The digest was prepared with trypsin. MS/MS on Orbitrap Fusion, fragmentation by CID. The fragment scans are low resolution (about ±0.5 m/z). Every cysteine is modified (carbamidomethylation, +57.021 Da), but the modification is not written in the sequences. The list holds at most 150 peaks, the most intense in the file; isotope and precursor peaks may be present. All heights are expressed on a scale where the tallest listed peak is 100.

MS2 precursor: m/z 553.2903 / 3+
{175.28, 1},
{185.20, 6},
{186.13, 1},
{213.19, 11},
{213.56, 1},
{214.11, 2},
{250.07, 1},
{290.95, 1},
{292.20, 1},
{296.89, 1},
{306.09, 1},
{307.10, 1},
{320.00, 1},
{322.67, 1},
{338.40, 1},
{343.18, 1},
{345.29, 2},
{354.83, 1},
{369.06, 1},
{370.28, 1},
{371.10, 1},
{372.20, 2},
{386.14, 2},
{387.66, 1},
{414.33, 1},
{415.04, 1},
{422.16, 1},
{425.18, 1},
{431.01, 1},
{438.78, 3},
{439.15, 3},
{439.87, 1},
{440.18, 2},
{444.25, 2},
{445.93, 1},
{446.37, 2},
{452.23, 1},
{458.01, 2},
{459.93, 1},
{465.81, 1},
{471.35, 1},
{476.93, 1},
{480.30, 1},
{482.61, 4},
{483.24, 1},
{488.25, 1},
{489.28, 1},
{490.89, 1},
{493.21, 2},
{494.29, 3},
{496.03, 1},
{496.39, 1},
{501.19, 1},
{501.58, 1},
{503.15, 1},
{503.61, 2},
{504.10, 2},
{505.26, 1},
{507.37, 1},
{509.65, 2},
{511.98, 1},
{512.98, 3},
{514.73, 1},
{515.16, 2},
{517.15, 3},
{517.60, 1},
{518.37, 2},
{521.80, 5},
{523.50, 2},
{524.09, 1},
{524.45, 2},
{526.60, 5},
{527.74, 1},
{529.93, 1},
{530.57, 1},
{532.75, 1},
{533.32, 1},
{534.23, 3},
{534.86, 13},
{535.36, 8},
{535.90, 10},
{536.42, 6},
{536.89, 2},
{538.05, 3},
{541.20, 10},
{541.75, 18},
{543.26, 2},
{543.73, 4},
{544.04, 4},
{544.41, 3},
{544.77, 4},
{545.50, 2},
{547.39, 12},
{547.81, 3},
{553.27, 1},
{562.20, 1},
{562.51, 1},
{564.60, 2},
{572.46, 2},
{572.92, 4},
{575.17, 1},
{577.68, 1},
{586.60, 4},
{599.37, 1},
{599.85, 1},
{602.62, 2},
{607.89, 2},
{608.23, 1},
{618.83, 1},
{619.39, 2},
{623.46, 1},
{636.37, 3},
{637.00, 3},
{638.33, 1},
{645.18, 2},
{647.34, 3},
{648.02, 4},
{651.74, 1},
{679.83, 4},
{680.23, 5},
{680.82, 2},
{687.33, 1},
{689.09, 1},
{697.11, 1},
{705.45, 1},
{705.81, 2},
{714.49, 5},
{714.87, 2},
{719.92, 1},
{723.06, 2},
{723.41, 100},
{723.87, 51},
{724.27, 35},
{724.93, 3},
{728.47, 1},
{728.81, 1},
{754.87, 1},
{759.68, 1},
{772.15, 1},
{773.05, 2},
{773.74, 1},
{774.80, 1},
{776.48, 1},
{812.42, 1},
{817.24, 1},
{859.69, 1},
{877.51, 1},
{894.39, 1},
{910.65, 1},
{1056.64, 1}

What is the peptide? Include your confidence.
IVSSGAPQTSKDGPTGR
Confidence in the match: 0.98
Alternative assignments: -

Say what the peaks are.
723.41 y15++, 547.39 prec-H2O+++, 213.19 b2, 185.20 a2, 679.83 y14++, 636.37 y13++, 607.89 y12++, 572.46 y11++

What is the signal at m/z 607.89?
Peak at m/z 607.89, assigned y12++: the last 12 residues (APQTSKDGPTGR), charge 2+.

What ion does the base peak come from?
The ion observed at m/z 723.41 is y15++. It represents the last 15 residues (SSGAPQTSKDGPTGR), charge 2+.

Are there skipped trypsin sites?
The count is 1, after K11.

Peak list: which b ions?
b2.